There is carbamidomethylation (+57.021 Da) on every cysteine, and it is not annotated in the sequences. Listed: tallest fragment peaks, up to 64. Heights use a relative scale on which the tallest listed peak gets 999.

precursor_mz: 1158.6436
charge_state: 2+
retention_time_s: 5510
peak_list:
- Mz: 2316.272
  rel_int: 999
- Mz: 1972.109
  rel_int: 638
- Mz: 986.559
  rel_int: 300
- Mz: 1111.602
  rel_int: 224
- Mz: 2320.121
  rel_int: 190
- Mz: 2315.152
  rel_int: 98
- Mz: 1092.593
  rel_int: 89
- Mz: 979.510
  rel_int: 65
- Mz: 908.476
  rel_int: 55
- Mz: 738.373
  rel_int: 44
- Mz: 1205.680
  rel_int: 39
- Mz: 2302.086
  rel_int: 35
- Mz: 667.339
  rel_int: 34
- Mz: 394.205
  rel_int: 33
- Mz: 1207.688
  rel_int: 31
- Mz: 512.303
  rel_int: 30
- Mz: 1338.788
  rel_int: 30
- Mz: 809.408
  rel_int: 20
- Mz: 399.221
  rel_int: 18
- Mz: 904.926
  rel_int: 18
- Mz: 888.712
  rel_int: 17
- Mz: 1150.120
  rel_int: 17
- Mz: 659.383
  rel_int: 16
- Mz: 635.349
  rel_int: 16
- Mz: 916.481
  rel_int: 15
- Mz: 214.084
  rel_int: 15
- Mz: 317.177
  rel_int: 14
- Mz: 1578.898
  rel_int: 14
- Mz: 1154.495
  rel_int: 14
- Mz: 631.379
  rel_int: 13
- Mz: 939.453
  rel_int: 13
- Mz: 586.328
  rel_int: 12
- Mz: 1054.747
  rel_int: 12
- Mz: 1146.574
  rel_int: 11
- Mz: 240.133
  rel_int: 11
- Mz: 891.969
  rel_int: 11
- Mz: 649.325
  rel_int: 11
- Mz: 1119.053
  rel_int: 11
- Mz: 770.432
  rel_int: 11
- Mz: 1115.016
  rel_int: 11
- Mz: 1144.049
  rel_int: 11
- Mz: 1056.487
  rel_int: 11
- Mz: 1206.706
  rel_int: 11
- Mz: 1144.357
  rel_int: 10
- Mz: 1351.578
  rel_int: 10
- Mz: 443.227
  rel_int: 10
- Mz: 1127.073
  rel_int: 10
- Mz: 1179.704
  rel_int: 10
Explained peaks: 2316.272 = precursor, 1972.109 = y20, 986.559 = y20^2+, 1111.602 = y10, 1092.593 = b13, 979.510 = b12, 908.476 = b11, 738.373 = b9, 1205.680 = b14, 667.339 = b8, 394.205 = int PPGAA, 809.408 = b10, 1150.120 = precursor-17^2+, 214.084 = b3-18, 1578.898 = y15, 586.328 = y5, 649.325 = b8-18
Best candidate: SSGLPPGAAAVALLPVTLDTPVNR
Probability correct: 0.90
Mods: none
Molecular formula: C103H174N28O32
Theoretical neutral mass: 2315.2849 Da
Precursor error: -5.3 ppm
Intensity explained: 78%
Species: Bos taurus
Observed mass: 2315.273 Da
Residues whose order the peaks leave open: S1-L4, P5-A8, P15-D19, T20-R24

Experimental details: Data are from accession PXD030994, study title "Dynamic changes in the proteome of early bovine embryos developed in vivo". The biological material was derived from Bos taurus. Protease for the digest: trypsin. MS/MS acquired on timsTOF Pro.